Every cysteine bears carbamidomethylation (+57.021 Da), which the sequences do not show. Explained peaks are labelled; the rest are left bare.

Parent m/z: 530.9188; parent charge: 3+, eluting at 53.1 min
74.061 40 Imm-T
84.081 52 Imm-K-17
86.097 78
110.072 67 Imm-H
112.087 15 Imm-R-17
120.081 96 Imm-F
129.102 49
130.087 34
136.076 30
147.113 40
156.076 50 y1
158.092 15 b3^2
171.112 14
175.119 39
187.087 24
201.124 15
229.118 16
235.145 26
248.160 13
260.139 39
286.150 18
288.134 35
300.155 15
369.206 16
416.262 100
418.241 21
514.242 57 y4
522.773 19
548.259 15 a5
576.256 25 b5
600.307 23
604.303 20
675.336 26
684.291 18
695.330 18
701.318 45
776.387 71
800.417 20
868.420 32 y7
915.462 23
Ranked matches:
#1 RTGCTFPEKPNFH, probability 90%
Mods: only the fixed ones
Elemental formula: C70H103N21O20S
Theoretical neutral mass: 1589.7409 Da
Precursor error: -4.0 ppm
Explained intensity: 34%
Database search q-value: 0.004
Taxon: Rattus norvegicus
Neutral mass: 1589.735 Da
Residues the ladder does not order: R1-G3, C4-T5, P7-K9, P10-F12

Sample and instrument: In terms of species, the sample is from Rattus norvegicus. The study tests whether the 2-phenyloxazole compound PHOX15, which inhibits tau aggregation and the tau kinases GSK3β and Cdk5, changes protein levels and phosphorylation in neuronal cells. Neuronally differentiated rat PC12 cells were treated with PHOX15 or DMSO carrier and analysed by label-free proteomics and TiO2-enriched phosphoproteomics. Protease: trypsin. Data acquired on Q Exactive.